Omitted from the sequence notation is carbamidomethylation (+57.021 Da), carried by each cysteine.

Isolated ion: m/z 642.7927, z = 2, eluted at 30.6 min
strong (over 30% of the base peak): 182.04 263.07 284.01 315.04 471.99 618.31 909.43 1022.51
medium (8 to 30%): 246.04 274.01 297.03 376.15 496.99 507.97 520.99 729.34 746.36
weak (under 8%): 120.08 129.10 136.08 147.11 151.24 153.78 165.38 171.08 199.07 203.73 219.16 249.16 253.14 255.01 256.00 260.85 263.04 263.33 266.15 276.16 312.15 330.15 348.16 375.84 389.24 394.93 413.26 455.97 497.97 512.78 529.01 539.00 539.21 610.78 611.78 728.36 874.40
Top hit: DM(+15.99)IYQGGDLEK
Estimated confidence: confident, 99%
PTMs: oxidation on M2; Formula: C54H85N13O21S; Precursor error: +0.4 ppm; Precursor neutral mass: 1283.571 Da
Ions assigned: 263.07 b2 | 909.43 y8 | 1022.51 y9 | 618.31 y6 | 376.15 b3 | 729.34 y7-NH3 | 746.36 y7 | 199.07 b2-CH4SO | 389.24 y3 | 147.11 y1 | 728.36 y7-H2O | 348.16 a3 | 276.16 y2 | 539.21 b4 | 312.15 b3-CH4SO | 129.10 y1-H2O | 136.08 imm. Y

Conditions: Sample species: Homo sapiens. Fragmentation by HCD.